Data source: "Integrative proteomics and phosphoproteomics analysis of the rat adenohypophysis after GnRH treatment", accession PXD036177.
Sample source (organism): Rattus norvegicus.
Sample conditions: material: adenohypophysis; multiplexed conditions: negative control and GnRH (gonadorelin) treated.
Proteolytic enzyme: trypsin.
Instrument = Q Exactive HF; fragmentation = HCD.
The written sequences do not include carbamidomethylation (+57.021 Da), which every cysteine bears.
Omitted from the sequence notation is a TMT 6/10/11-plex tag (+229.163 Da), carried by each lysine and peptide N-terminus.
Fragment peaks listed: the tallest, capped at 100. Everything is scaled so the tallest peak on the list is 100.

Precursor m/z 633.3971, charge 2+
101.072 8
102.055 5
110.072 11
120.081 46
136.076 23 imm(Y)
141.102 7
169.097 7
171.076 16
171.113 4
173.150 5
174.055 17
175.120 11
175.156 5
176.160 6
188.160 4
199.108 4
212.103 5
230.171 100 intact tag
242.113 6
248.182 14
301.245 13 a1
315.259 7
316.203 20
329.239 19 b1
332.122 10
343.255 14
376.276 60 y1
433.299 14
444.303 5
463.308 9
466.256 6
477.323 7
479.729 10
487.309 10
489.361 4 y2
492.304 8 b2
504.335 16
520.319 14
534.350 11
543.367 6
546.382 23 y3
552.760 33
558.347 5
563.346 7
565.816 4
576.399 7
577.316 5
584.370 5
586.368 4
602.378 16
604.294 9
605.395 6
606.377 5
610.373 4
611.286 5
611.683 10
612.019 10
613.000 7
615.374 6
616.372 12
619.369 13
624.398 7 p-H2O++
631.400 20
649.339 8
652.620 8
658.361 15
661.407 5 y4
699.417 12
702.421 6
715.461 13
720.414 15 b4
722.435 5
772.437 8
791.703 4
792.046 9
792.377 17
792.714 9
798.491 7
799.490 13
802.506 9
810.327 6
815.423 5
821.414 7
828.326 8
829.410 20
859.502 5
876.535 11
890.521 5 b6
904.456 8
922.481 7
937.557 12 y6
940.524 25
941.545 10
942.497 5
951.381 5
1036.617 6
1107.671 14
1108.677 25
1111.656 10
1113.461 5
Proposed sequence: VYLDGLK
Confidence in the match: high
Modifications: only the fixed ones | Formula: C54[13C]8H102N10[15N]2O15 | Calculated monoisotopic mass: 1264.7797 Da | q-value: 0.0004 | Protein match: Similar to UV radiation resistance associated, isoform CRA_d (Uvrag, A6I6F4) | Position in protein: 133-139 | Order not shown by the fragments: none